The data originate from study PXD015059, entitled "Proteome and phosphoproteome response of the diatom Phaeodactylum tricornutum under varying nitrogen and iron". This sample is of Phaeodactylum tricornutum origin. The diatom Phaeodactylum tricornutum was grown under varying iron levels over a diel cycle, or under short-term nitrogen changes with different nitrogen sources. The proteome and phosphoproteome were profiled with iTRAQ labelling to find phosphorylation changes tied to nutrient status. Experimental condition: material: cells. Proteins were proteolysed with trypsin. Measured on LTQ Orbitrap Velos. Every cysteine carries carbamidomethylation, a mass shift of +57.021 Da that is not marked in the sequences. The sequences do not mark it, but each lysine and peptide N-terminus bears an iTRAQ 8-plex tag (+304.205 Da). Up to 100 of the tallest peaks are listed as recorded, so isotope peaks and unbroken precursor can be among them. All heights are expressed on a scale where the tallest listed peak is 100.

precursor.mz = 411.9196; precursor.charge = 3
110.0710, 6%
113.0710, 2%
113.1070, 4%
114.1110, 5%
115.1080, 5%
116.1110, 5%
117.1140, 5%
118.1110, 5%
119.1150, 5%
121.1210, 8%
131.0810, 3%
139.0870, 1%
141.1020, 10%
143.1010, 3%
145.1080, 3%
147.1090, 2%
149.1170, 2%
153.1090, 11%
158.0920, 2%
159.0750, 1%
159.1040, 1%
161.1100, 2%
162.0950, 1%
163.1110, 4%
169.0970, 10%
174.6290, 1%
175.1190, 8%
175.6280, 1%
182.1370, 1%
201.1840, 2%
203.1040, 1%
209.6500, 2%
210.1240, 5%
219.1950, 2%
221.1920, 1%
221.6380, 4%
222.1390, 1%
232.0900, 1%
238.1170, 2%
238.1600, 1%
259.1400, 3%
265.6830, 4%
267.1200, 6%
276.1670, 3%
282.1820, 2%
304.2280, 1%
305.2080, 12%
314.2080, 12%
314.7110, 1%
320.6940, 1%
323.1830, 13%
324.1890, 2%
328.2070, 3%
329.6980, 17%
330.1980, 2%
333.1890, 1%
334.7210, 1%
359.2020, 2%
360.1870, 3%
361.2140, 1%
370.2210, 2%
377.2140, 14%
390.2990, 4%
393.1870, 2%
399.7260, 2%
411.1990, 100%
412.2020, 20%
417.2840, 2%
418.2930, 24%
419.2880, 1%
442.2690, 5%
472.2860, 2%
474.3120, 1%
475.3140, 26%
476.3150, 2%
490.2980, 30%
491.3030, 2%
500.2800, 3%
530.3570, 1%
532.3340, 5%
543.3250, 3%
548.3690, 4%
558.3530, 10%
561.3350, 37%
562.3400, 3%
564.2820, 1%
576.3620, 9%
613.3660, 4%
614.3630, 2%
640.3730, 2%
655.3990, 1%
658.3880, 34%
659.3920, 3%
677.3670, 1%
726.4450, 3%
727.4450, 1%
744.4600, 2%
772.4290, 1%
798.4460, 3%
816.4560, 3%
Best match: IGTPALTTR - 99%
Chemical formula: C47[13C]7H96N15[15N]O16
Theoretical neutral mass: 1232.7395 Da
Precursor error: -2.1 ppm
Cleavages seen: 8 of 8
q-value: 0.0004
Protein match: Serine hydroxymethyltransferase (PTTT1_LOCUS44092, A0A8J9TKJ8)
Position in protein: 379-387
Matched peaks:
tag reporter 113.1070
tag reporter 114.1110
tag reporter 115.1080
tag reporter 116.1110
tag reporter 117.1140
tag reporter 118.1110
tag reporter 119.1150
tag reporter 121.1210
int. GT-CO 131.0810
int. PA-CO 141.1020
y1-NH3 158.0920
int. GT 159.0750
int. PA 169.0970
y1 175.1190
int. TT 203.1040
y2-NH3 259.1400
y2 276.1670
int. PAL 282.1820
y6-H2O++ 320.6940
y6++ 329.6980
y6++ isotope 330.1980
y3-H2O 359.2020
y3-NH3 360.1870
y3 377.2140
a1 390.2990
y8-H2O++ 399.7260
b1 418.2930
y4-H2O 472.2860
b2 475.3140
b2 isotope 476.3150
y4 490.2980
y4 isotope 491.3030
y5-H2O 543.3250
a3 548.3690
b3-H2O 558.3530
y5 561.3350
y5 isotope 562.3400
b3 576.3620
y6-H2O 640.3730
y6 658.3880
y6 isotope 659.3920
b5-H2O 726.4450
b5-H2O isotope 727.4450
b5 744.4600
y8-H2O 798.4460
y8 816.4560